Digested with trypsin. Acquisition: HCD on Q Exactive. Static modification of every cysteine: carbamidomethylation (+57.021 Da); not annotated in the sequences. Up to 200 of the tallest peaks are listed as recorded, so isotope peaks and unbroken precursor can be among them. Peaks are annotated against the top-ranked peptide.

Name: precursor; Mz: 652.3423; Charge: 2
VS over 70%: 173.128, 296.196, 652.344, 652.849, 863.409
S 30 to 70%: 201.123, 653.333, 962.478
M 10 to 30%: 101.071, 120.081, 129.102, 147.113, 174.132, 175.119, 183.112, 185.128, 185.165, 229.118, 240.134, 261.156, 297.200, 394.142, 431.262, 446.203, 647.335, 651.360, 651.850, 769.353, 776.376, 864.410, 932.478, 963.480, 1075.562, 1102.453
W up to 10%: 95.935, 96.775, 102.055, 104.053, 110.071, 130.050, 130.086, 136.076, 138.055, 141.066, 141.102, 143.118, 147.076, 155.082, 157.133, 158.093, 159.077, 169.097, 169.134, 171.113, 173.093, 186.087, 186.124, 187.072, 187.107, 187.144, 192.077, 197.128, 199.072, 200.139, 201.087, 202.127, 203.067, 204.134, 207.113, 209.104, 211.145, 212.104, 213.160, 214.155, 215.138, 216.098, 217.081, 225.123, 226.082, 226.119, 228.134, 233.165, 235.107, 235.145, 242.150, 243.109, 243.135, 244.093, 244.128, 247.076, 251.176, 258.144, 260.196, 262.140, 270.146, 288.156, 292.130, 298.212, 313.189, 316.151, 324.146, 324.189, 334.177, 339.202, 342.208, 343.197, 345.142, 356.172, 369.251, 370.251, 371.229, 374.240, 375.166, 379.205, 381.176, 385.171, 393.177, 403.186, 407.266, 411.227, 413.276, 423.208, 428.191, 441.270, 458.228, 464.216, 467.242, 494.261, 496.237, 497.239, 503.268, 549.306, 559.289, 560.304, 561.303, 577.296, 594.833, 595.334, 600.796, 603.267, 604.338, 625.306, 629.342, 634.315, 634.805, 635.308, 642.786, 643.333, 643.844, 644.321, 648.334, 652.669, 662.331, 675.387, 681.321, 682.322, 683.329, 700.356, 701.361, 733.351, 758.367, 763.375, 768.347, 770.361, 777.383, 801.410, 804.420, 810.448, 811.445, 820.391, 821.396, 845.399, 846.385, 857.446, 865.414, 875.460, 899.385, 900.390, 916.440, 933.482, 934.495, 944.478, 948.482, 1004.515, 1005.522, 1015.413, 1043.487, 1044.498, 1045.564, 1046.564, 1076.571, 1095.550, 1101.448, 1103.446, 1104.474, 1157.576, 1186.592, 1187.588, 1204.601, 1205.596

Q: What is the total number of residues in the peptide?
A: Number of residues: 12.

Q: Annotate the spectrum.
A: 147.113 (y1), 261.156 (y2), 374.240 (y3), 431.262 (y4), 560.304 (y5), 647.335 (y6), 776.376 (y7), 863.409 (y8), 962.478 (y9), 1075.562 (y10), 1204.601 (y11), 229.118 (b2), 441.270 (b4), 1157.576 (b11), 129.102 (y1-H2O), 130.086 (y1-NH3), 244.128 (y2-NH3), 758.367 (y7-H2O), 845.399 (y8-H2O), 846.385 (y8-NH3), 423.208 (y8-H2O++), 1186.592 (y11-H2O), 324.189 (b3-H2O), 201.123 (a2), 413.276 (a4), 643.333 (parent-H2O++), 652.344 (parent++), 316.151 (int(VSE)), 102.055 (Imm-E), 202.127 (a2 13C), 561.303 (y5 13C), 648.334 (y6 13C), 652.849 (parent++ 13C), 777.383 (y7 13C), 864.410 (y8 13C), 865.414 (y8 13C2), 963.480 (y9 13C), 1076.571 (y10 13C), 1187.588 (y11-H2O 13C), 1205.596 (y11 13C)

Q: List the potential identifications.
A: VT[+27.9949]LVSESEGLNK (fairly high)

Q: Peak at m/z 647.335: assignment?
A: It is y6 at m/z 647.335: the last 6 residues (SEGLNK), charge 1+.

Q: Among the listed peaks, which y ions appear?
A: y1, y2, y3, y4, y5, y6, y7, y8, y9, y10 and y11.

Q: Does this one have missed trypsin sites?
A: No missed cleavages.

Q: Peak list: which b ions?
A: b2, b4 and b11.